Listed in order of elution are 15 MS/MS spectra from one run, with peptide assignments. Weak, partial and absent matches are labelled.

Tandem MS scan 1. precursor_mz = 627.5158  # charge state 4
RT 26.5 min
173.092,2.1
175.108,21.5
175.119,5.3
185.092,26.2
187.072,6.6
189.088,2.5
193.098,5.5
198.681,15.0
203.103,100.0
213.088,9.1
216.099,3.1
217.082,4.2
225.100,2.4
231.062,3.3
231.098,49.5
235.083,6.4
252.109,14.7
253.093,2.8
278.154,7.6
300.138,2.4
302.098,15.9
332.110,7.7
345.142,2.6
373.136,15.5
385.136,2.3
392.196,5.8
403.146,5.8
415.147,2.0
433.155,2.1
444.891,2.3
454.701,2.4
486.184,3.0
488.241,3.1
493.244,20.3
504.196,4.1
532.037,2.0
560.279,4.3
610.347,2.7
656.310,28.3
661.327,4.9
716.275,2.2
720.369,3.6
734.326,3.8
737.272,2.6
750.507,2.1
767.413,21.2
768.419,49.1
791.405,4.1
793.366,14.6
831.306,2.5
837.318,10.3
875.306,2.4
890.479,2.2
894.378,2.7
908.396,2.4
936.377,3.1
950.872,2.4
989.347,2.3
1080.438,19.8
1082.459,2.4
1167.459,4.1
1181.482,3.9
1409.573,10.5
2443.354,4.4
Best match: TETTDDAINHNNTGDDHYTNMK (confidence 90%)
Molecular formula: C100H151N31O43S
Protein match: TMF_TATA_bd domain-containing protein (A0A3Q0KU06)
Position in protein: 940-961
Observed mass: 2506.034 Da
Explained peaks:
187.072  internal DA
189.088  internal TD-CO
203.103  a2
213.088  b2-H2O
216.099  internal NT
217.082  internal TD
225.100  internal DH-CO
231.062  internal DD
231.098  b2
252.109  internal NH
253.093  internal DH
278.154  y2
302.098  internal DDA
332.110  internal TDD
392.196  y3
403.146  internal TDDA
433.155  internal TTDD
454.701  y7^2+
493.244  y4
656.310  y5
716.275  b7-H2O
793.366  y6
908.396  y7
1080.438  y9
1181.482  y10
1409.573  y12

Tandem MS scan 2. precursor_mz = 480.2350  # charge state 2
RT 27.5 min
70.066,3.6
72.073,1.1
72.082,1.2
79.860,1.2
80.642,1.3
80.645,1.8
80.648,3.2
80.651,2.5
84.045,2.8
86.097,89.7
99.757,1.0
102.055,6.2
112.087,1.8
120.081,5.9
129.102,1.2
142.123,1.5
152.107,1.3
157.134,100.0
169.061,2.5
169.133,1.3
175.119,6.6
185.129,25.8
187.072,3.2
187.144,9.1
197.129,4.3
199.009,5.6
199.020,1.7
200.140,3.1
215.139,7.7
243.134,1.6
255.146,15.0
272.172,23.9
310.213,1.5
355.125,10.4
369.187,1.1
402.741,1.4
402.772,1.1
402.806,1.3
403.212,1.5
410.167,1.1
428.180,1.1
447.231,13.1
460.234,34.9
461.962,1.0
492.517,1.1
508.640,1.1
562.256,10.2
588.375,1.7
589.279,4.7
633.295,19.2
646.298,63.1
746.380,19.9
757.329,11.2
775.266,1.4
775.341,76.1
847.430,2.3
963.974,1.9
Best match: AIEGEGMPR (confidence 99%)
Molecular formula: C39H66N12O14S
Protein match: Putative hsp40, subfamily A, members 1,2,4 (G4V805)
Position in protein: 302-310
Observed mass: 958.455 Da
Explained peaks:
70.066  P immonium
84.045  E-H2O immonium
86.097  L/I immonium
102.055  E immonium
112.087  R-NH3 immonium
157.134  a2
169.061  internal EG-H2O
175.119  y1
185.129  b2
187.072  internal EG
243.134  internal IE
255.146  y2-NH3
272.172  y2
403.212  y3
460.234  y4
589.279  y5
646.298  y6
757.329  y7-H2O
775.341  y7
Likely co-fragmented peptide: LTLADGSQR [z=2] - b2 215.139, y4 447.231, y5 562.256, y6 633.295, y7 746.380, y8 847.430

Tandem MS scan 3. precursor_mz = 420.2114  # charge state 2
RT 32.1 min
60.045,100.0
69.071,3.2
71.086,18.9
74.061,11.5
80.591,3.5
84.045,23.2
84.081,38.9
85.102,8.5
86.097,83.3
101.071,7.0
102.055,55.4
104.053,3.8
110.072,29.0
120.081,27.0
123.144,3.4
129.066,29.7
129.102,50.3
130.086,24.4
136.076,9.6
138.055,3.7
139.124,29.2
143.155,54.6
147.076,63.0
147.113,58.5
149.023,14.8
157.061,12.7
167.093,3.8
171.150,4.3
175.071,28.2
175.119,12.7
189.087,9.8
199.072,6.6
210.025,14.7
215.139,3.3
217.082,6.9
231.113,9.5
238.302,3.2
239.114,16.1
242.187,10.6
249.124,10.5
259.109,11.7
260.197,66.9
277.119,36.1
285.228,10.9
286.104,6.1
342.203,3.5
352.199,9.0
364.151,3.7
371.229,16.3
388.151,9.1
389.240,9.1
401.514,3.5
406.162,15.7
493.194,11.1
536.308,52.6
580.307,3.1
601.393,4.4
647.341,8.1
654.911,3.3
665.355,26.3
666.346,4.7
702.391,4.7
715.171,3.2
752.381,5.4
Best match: SSEFEIK (confidence 99%)
Molecular formula: C37H58N8O14
Observed mass: 838.408 Da
Explained peaks:
60.045  a1
84.045  E-H2O immonium
84.081  K-NH3 immonium
86.097  L/I immonium
102.055  E immonium
120.081  F immonium
129.102  y1-H2O
130.086  y1-NH3
147.076  a2
147.113  y1
157.061  b2-H2O
175.071  b2
189.087  internal SE-CO
199.072  internal SE-H2O
217.082  internal SE
242.187  y2-H2O
249.124  internal EF-CO
259.109  internal EF-H2O
260.197  y2
277.119  internal EF
286.104  b3-H2O
364.151  internal SEF
371.229  y3-H2O
388.151  internal EFE-H2O
389.240  y3
406.162  internal EFE
493.194  internal SEFE
536.308  y4
647.341  y5-H2O
665.355  y5
752.381  y6

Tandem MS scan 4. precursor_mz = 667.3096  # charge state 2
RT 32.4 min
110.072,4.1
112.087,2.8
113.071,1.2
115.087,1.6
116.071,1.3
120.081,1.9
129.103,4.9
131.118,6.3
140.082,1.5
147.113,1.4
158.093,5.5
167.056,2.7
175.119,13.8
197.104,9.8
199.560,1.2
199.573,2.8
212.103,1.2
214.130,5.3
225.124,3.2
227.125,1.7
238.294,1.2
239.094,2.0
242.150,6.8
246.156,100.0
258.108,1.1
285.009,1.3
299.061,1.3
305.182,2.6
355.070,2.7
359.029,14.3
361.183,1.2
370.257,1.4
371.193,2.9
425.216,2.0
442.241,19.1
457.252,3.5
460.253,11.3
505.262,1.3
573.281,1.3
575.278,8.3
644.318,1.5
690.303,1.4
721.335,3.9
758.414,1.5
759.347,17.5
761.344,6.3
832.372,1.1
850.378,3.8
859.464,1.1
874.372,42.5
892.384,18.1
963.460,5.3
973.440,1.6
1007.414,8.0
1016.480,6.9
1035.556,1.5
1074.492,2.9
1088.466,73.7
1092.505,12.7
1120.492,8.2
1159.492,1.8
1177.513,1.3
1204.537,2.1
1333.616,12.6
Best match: GRLDMADDVDAR (confidence 99%)
Molecular formula: C52H88N18O21S
Observed mass: 1332.605 Da
Explained peaks:
112.087  R-NH3 immonium
158.093  y1-NH3
175.119  y1
197.104  b2-NH3
214.130  b2
246.156  y2
361.183  y3
425.216  b4-NH3
442.241  b4
460.253  y4
573.281  b5
575.278  y5
644.318  b6
690.303  y6
759.347  b7
761.344  y7
874.372  b8
892.384  y8
973.440  b9
1007.414  y9
1088.466  b10
1120.492  y10
1333.616  precursor

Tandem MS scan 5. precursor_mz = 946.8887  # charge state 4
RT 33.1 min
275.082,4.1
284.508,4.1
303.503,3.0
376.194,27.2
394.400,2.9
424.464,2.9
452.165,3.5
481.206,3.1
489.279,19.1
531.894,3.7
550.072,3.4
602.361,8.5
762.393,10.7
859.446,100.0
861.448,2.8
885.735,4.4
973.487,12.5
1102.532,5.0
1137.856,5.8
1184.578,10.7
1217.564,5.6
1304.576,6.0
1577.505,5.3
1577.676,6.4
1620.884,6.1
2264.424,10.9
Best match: TKLNDADSHDDQNC(+57.02)NYSNNNC(+57.02)SDENPC(+57.02)LINSR (confidence 90%)
Molecular formula: C146H226N50O63S3
Protein match: TMF_TATA_bd domain-containing protein (A0A3Q0KU06)
Position in protein: 908-939
Observed mass: 3783.526 Da
Explained peaks:
275.082  internal NC(+57.02)
376.194  y3
489.279  y4
602.361  y5
762.393  y6
859.446  y7
973.487  y8
1102.532  y9
1217.564  y10
1304.576  y11

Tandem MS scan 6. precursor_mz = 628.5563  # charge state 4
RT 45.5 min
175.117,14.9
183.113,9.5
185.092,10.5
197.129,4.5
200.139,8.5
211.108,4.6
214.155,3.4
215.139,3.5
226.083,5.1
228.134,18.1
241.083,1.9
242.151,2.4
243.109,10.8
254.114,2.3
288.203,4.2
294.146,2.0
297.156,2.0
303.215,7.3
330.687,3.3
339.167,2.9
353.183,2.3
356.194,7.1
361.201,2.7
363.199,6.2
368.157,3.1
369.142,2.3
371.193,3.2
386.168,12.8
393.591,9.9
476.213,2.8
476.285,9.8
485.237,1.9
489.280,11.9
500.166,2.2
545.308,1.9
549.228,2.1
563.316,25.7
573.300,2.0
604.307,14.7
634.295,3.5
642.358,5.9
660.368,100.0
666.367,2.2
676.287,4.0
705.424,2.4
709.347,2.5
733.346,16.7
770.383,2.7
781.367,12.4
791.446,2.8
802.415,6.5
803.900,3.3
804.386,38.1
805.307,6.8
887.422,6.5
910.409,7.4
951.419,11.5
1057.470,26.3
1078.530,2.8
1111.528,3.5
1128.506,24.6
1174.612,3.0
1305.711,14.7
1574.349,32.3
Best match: INQLEEQLKESTFM(+15.99)AEDADRK (confidence 90%)
Molecular formula: C105H171N29O40S
Observed mass: 2510.196 Da
Explained peaks:
200.139  a2
211.108  b2-NH3
228.134  b2
294.146  y5-NH3^2+
303.215  y2
339.167  b3-NH3
353.183  internal QLE-H2O
356.194  b3
371.193  internal QLE
476.213  y8^2+
485.237  internal NQLE
489.280  y4
604.307  y5
709.347  b6-H2O
733.346  y6
804.386  y7
887.422  y8-CH4SO
951.419  y8

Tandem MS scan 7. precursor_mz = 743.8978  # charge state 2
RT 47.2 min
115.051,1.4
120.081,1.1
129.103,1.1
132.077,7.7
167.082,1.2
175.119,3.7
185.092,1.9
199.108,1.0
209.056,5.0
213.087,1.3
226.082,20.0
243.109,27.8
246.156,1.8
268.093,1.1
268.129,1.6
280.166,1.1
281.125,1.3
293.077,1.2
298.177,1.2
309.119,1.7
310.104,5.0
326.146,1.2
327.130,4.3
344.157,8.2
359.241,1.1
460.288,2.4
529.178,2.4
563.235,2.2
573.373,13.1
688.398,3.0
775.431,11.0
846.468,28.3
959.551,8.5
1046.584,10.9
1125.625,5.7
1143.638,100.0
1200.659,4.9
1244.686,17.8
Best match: NQTPSIASDITIAR (confidence 99%)
Molecular formula: C62H107N19O23
Protein match: Galectin domain-containing protein (A0A5K4ENV5)
Position in protein: 212-225
Observed mass: 1485.781 Da
Explained peaks:
167.082  internal PS-H2O
175.119  y1
185.092  internal PS
199.108  internal TP
226.082  b2-NH3
243.109  b2
246.156  y2
280.166  internal PSI-H2O
298.177  internal PSI
326.146  b3-H2O
327.130  b3-NH3
344.157  b3
359.241  y3
460.288  y4
573.373  y5
688.398  y6
775.431  y7
846.468  y8
959.551  y9
1046.584  y10
1125.625  y11-H2O
1143.638  y11
1244.686  y12

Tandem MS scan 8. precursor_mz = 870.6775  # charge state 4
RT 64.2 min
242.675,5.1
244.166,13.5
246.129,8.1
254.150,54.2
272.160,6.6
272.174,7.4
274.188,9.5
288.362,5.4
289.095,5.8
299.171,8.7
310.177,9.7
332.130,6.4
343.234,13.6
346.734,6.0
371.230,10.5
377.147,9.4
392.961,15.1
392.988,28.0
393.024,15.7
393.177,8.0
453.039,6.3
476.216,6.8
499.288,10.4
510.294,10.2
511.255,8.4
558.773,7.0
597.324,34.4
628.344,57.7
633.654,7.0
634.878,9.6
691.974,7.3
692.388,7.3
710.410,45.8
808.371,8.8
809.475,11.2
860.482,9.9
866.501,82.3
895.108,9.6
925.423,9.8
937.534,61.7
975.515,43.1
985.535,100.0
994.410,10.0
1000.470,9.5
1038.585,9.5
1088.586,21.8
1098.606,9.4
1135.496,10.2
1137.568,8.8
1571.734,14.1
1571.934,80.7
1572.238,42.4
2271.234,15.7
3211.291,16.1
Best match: VTAVQC(+57.02)IDSDGLC(+57.02)IASHGTVNDQTAGVLSSIYK (confidence 90%)
Molecular formula: C146H239N41O53S2
Protein match: Late endosomal/lysosomal adaptor and MAPK and MTOR activator 5 (A0A3Q0KVC2)
Position in protein: 18-50
Observed mass: 3478.681 Da
Explained peaks:
244.166  a3
254.150  b3-H2O
272.160  b3
299.171  internal AVQ
310.177  y2
343.234  a4
371.230  b4
499.288  b5
510.294  y4
597.324  y5
710.410  y6
809.475  y7
866.501  y8
937.534  y9
1038.585  y10

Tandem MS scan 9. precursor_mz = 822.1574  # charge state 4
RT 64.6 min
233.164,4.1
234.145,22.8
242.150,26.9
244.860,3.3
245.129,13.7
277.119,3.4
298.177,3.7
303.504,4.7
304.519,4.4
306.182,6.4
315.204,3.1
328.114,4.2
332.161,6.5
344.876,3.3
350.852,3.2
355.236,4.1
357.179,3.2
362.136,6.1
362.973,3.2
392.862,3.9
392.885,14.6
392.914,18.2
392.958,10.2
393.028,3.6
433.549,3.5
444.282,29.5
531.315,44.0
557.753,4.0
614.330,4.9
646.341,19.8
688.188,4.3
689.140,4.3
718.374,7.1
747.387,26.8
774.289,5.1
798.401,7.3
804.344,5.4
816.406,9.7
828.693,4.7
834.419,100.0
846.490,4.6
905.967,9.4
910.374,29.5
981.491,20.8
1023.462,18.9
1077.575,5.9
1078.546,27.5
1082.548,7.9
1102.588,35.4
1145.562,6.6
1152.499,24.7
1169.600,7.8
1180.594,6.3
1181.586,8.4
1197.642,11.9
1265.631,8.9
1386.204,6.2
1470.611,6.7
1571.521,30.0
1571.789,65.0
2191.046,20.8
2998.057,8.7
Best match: AGLIDKETGQMLFTHSVYESPFSTDSPISK (confidence 90%)
Molecular formula: C146H225N35O49S
Observed mass: 3284.600 Da
Explained peaks:
234.145  y2
242.150  b3
245.129  internal PF
298.177  internal SPI
332.161  internal SPF
355.236  b4
444.282  y4
531.315  y5
646.341  y6
747.387  y7
816.406  y8-H2O
834.419  y8
905.967  b17-H2O^2+
981.491  y9
1078.546  y10
2191.046  b20-NH3

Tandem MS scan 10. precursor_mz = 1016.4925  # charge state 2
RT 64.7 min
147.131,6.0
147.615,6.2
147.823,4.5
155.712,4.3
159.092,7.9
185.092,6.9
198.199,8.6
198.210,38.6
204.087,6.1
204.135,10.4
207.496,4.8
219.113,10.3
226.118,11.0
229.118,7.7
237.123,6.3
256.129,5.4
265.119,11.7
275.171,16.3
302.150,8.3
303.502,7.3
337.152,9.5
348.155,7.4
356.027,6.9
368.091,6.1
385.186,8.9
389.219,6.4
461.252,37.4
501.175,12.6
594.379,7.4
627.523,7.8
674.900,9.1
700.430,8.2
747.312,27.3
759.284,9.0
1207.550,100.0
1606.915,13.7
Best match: FATTYLQPQC(+57.02)DFVWAGK (confidence 90%)
Molecular formula: C95H134N22O26S
Protein match: Proline--tRNA ligase (A0A3Q0KMZ1)
Position in protein: 45-61
Observed mass: 2030.970 Da
Explained peaks:
159.092  W immonium
204.135  y2
219.113  b2
226.118  internal QP
237.123  internal TY-CO
265.119  internal TY
275.171  y3
302.150  b3-H2O
461.252  y4
501.175  internal PQC(+57.02)D
747.312  internal PQC(+57.02)DFV
1207.550  y10

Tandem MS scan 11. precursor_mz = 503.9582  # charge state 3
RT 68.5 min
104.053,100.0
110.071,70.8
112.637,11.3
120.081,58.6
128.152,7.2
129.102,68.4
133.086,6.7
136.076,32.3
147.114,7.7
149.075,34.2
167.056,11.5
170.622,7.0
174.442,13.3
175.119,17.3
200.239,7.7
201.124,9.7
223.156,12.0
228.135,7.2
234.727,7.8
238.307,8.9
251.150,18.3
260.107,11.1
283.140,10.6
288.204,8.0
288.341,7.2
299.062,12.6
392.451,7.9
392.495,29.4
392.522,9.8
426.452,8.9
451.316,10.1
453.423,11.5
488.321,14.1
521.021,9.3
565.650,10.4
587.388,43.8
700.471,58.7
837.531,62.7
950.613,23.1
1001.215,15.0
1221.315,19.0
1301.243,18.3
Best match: MQGGSVIHLVLSLR (confidence 99%)
Molecular formula: C66H116N20O18S
Protein match: Ubiquitin-like protein NEDD8 (G4VBV9)
Position in protein: 61-74
Observed mass: 1508.853 Da
Explained peaks:
104.053  M immonium
110.071  H immonium
175.119  y1
201.124  internal LS
223.156  internal IH-CO
251.150  internal IH
260.107  b2
288.204  y2
488.321  y4
587.388  y5
700.471  y6
837.531  y7
950.613  y8

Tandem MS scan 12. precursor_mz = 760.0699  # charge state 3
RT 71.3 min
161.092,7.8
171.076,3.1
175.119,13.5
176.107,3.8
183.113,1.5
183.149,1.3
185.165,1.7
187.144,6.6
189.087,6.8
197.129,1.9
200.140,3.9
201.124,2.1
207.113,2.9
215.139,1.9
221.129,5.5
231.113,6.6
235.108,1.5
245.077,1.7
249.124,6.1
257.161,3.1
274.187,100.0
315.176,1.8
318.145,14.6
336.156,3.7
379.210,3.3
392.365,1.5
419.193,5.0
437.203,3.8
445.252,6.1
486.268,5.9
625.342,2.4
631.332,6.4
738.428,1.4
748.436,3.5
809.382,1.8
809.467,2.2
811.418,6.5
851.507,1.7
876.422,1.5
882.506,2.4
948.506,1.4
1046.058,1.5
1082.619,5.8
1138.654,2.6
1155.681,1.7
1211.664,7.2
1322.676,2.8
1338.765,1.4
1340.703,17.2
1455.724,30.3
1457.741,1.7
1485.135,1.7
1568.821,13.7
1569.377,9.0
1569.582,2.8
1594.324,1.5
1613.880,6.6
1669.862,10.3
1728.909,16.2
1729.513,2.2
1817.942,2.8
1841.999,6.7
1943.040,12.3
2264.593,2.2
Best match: TSFTLDEESLSSILLRPDVR (confidence 90%)
Molecular formula: C99H164N26O35
Protein match: Putative atlastin (G4VPP5)
Position in protein: 21-40
Observed mass: 2277.188 Da
Explained peaks:
161.092  a2
171.076  b2-H2O
175.119  y1
183.113  internal SL-H2O
187.144  internal TL-CO
189.087  b2
197.129  internal TL-H2O
201.124  internal SL
207.113  internal SF-CO
215.139  internal TL
221.129  internal FT-CO
231.113  internal FT-H2O
235.108  internal SF
245.077  internal DE
249.124  internal FT
257.161  y2-NH3
274.187  y2
318.145  b3-H2O
336.156  b3
419.193  b4-H2O
437.203  b4
486.268  y4
625.342  y5-NH3
738.428  y6-NH3
851.507  y7-NH3
1138.654  y10-NH3
1155.681  y10
1338.765  y12-NH3
1613.880  y14
1728.909  y15
1841.999  y16
1943.040  y17

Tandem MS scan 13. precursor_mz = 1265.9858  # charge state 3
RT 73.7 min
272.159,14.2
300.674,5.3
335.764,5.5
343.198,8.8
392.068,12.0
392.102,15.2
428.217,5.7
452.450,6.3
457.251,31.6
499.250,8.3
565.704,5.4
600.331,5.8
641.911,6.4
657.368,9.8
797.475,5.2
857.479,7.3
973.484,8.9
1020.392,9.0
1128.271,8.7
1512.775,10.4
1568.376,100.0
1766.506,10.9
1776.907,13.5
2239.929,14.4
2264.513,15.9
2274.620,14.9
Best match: SAIASSLGATLSPINAEHLADYTGTESPIASLSLPNAR (confidence 60%) / other (confidence 40%)
Observed mass: 3794.936 Da
Explained peaks:
272.159  b3
343.198  b4
457.251  y4
499.250  b6-H2O
657.368  y6
857.479  y8
973.484  y19-NH3^2+
1512.775  y15
1776.907  y17

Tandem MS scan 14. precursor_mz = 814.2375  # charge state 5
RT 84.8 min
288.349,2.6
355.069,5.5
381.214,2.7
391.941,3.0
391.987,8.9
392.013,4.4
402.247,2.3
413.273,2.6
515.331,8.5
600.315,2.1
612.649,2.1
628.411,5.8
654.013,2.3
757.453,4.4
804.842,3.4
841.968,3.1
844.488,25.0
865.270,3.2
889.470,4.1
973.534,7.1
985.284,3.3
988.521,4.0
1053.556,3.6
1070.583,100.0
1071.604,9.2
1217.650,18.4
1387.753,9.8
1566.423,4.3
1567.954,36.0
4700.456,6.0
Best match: NPSSDRFVLSKGHAAPILYAAWAQVGLFPESELLNLR (confidence 90%)
Molecular formula: C187H288N50O52
Observed mass: 4066.151 Da
Explained peaks:
402.247  y3
515.331  y4
600.315  y10-H2O^2+
628.411  y5
757.453  y6
844.488  y7
889.470  b17^2+
973.534  y8
1053.556  y9-NH3
1070.583  y9
1217.650  y10
1387.753  y12

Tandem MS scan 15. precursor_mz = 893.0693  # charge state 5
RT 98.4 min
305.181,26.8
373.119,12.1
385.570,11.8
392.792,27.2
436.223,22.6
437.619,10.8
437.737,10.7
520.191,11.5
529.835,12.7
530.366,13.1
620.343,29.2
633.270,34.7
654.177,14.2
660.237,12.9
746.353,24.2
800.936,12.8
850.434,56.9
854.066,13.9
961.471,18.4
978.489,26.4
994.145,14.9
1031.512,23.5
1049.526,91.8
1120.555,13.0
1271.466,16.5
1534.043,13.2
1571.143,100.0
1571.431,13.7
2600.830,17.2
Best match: LIPC(+57.02)DFLIPVHTHNPVQGGLHHEILLSNFLAQTEALMTGK (confidence 60%) / other (confidence 40%)
Observed mass: 4460.310 Da
Explained peaks:
305.181  y3
373.119  internal PC(+57.02)D
436.223  y4
620.343  y6
633.270  internal PC(+57.02)DFL
746.353  b6
850.434  y8
961.471  y9-NH3
978.489  y9
1031.512  y10-H2O
1049.526  y10

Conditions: The origin of the sample is Schistosoma mansoni. Conditions of this sample: material: esophageal fragment; time: adult, 45 days after mouse infection. Digestion was done with trypsin.